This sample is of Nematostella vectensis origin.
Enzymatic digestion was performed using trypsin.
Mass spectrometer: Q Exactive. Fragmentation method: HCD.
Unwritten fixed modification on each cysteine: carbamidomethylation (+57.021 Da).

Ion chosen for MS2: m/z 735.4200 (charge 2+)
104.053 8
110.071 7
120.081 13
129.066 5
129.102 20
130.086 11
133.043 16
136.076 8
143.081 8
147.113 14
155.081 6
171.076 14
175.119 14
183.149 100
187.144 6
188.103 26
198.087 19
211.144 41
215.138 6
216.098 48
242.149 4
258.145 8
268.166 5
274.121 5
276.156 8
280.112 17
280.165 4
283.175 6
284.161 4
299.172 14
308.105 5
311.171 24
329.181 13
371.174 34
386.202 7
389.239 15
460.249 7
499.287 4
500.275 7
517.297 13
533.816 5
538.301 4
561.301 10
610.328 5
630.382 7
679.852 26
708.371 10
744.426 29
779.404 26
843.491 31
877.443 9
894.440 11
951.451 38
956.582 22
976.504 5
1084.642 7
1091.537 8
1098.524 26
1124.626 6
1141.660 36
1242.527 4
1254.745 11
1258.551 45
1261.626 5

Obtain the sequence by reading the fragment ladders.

With m/z 735.4200 and charge 2+, the precursor has a neutral mass of 1468.825 Da.

From a start of water plus a proton (19.018), the y ions read from the C-terminal end:
y1 147.113: +128.095 = K
y2 276.156: +129.043 = E
y3 389.239: +113.083 = L/I
y4 517.297: +128.058 = Q
y5 630.382: +113.085 = L/I
y6 744.426: +114.044 = N
y7 843.491: +99.065 = V
y8 956.582: +113.091 = L/I
y9 1084.642: +128.060 = Q
y10 1141.660: +57.018 = G
y11 1254.745: +113.085 = L/I
Step from the final y ion to the whole peptide (MH+): 215.09 = possibly N + T, or Q + S

b series, N-terminal end first, starting from the mass of a proton (1.007):
b2 216.098: +215.091 = possibly N + T, or Q + S
b3 329.181: +113.083 = L/I
b4 386.202: +57.021 = G

These steps get as far as [215.091]LGQLVNLQLEK, leaving the gaps open. Any L could be I.

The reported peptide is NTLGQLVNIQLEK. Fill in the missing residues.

215.091 = NT (calculated 215.091)
The peptide's calculated mass is 1468.825 Da.

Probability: 99%
Peaks accounted for: 147.113 (y(1)), 276.156 (y(2)), 389.239 (y(3)), 517.297 (y(4)), 630.382 (y(5)), 744.426 (y(6)), 843.491 (y(7)), 956.582 (y(8)), 1084.642 (y(9)), 1141.660 (y(10)), 1254.745 (y(11)), 216.098 (b(2)), 329.181 (b(3)), 386.202 (b(4)), 129.102 (y(1)-H2O), 130.086 (y(1)-NH3), 258.145 (y(2)-H2O), 499.287 (y(4)-H2O), 500.275 (y(4)-NH3), 533.816 (y(9)-H2O^2+), 1124.626 (y(10)-NH3), 198.087 (b(2)-H2O), 311.171 (b(3)-H2O), 610.328 (b(6)-NH3), 188.103 (a(2)), 299.172 (int. LGQ)